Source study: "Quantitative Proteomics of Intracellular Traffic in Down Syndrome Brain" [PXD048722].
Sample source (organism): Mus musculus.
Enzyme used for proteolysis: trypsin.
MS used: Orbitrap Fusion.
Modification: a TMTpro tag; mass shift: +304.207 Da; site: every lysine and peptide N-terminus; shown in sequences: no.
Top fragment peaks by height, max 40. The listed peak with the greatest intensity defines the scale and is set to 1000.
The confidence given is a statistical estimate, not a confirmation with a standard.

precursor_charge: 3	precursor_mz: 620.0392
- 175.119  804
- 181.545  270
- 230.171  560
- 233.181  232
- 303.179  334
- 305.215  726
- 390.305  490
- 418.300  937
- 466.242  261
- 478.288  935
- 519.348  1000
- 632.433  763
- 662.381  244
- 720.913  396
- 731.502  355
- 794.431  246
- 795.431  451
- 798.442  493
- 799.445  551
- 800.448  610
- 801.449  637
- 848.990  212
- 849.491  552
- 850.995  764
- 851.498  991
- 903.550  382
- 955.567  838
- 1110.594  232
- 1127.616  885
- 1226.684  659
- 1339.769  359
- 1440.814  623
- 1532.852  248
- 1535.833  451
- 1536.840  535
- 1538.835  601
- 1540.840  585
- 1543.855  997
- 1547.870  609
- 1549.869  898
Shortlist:
1. LTIVGDGKYGAR | confident
Neutral mass: 1857.096 Da
Annotation: 175.119 = y1, 303.179 = y3, 305.215 = tag ion, 390.305 = a1, 418.300 = b1, 466.242 = y4, 478.288 = y6++, 519.348 = b2, 632.433 = b3, 662.381 = internal GDGK, 720.913 = y11++, 731.502 = b4, 903.550 = b6, 955.567 = y6, 1110.594 = y8-NH3, 1127.616 = y8, 1226.684 = y9, 1339.769 = y10, 1440.814 = y11